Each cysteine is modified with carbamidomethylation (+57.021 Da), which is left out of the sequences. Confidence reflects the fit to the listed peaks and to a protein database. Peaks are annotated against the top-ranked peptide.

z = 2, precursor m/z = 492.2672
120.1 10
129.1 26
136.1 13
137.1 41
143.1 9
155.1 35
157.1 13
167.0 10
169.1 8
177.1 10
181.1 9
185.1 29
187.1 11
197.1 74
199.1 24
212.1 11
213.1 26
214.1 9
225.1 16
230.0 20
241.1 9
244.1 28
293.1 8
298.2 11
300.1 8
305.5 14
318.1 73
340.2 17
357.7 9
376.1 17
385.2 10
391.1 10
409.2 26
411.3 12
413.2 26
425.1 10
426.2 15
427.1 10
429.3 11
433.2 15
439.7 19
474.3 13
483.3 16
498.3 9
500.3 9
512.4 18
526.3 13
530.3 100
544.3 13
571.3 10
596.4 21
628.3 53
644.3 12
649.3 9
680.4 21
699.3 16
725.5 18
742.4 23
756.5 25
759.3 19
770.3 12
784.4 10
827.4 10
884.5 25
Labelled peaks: 185.1 (y1); 429.3 (y3); 500.3 (y4); 571.3 (y5); 628.3 (y6); 699.3 (y7); 756.5 (y8); 827.4 (y9); 884.5 (y10); 157.1 (b2); 413.2 (b6); 411.3 (y3-H2O); 129.1 (a2); 120.1 (imm. F)
Call: VGAGAGAAPFR(+10) (prob. 99%)
Elemental formula: C37[13C]6H68N10[15N]4O12; Calculated monoisotopic mass: 982.5224 Da; Precursor error: -2.6 ppm; Matched intensity: 22%; Species: Homo sapiens

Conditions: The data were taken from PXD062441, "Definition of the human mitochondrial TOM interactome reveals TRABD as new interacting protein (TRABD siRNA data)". The material is from Homo sapiens. Protein cleavage by trypsin. Instrument = Orbitrap Ascend; fragmentation = HCD. Expect fragment mass errors of up to 0.5 m/z.